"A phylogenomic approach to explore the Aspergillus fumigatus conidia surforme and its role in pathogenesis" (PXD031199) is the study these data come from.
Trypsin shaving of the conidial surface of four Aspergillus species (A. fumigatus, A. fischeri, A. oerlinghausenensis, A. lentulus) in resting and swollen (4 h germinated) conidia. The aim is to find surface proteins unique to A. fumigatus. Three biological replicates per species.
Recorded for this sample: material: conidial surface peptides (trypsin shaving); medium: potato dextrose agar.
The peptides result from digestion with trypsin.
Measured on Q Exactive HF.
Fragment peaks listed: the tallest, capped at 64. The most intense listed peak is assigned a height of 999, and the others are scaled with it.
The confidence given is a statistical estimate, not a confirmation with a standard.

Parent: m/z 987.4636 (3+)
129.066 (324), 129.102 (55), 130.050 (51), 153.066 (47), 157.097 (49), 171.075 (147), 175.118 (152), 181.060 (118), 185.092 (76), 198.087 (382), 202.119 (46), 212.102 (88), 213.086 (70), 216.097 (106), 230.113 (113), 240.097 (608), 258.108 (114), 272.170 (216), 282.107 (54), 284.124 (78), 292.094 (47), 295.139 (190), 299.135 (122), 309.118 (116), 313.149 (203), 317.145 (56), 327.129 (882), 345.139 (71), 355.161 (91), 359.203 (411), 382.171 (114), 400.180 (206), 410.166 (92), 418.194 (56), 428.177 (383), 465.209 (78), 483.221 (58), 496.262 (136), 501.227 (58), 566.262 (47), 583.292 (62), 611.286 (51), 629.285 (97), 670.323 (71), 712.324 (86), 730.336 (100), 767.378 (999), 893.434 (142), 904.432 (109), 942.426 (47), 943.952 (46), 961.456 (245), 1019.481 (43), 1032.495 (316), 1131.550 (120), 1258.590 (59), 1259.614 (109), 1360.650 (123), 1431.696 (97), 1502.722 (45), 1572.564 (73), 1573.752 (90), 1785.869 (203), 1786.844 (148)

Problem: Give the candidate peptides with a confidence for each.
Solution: {"(+42.01)-SQSTPSQSTQTPDAAATQVAGHPSSHPSR": 0.99}

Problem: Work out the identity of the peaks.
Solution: 129.066: internal-AG | 130.050: b(1) | 157.097: internal-PS-28 | 175.118: y(1) | 185.092: internal-PS | 198.087: internal-QS-18 | 213.086: internal-PD | 216.097: internal-QS | 230.113: a(2) | 240.097: b(2)-18 | 258.108: b(2) | 284.124: internal-PDA | 295.139: internal-PSQ-18 | 313.149: internal-PSQ | 317.145: a(3) | 327.129: b(3)-18 | 345.139: b(3) | 355.161: internal-PDAA | 359.203: y(3) | 400.180: internal-PSQS | 418.194: internal-STQT | 428.177: b(4)-18 | 496.262: y(4) | 501.227: internal-PSQST | 566.262: y(5)-17 | 583.292: y(5) | 629.285: internal-PSQSTQ | 670.323: y(6) | 767.378: y(7) | 893.434: y(18)(2+) | 904.432: y(8) | 943.952: y(19)(2+) | 961.456: y(9) | 1032.495: y(10) | 1131.550: y(11) | 1259.614: y(12) | 1360.650: y(13) | 1431.696: y(14) | 1502.722: y(15) | 1573.752: y(16) | 1785.869: y(18)

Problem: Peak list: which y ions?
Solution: y1, y3, y4, y5, y6, y7, y8, y9, y10, y11, y12, y13, y14, y15, y16, y18 and y19.